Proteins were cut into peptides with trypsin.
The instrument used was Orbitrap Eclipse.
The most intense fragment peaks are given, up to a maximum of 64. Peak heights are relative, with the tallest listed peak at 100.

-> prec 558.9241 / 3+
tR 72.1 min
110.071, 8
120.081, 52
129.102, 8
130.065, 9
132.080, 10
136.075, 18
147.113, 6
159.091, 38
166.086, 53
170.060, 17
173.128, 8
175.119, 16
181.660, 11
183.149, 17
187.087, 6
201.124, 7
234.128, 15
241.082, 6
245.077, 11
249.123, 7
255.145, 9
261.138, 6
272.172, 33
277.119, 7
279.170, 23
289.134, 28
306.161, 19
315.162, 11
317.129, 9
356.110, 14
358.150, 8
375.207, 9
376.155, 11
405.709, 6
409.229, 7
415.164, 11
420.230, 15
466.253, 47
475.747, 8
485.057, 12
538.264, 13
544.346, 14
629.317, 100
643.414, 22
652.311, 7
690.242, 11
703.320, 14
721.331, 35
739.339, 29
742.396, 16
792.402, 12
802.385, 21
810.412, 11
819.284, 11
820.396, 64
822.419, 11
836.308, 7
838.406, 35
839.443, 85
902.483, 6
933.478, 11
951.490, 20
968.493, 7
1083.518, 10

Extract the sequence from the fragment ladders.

The neutral mass calculated from the precursor m/z 558.9241 and charge 3+ is 1673.750 Da.

y series (read from the C-terminus; start 19.018, water plus a proton):
y1 175.119: +156.101 = R
y2 272.172: +97.053 = P
y3 409.229: +137.057 = H
y4 466.253: +57.024 = G
y5 629.317: +163.064 = Y
y6 742.396: +113.079 = L/I
y7 839.443: +97.047 = P
y8 968.493: +129.050 = E
y9 1083.518: +115.025 = D
Mass difference, last y ion to MH+: 591.24 = an unresolved gap

So far the sequence reads [591.24 Da]DEPLYGHPR, with masses in place of the unread parts. I and L are not distinguished.

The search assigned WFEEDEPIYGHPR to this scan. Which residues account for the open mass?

The gap of 591.24 is WFEE, calculated 591.233.
Its calculated mass is 1673.747 Da, and the precursor gives 1673.750.

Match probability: 99%
Annotated peaks: 175.119 [y1]; 272.172 [y2]; 409.229 [y3]; 466.253 [y4]; 629.317 [y5]; 315.162 [y5^2]; 742.396 [y6]; 839.443 [y7]; 420.230 [y7^2]; 968.493 [y8]; 1083.518 [y9]; 836.308 [b6]; 255.145 [y2-17]; 822.419 [y7-17]; 475.747 [y8-18^2]; 306.161 [a2]; 245.077 [ED internal]; 249.123 [FE-28 internal]; 277.119 [FE internal]; 358.150 [YGH internal]; 110.071 [Imm-H]; 120.081 [Imm-F]; 136.075 [Imm-Y]; 159.091 [Imm-W]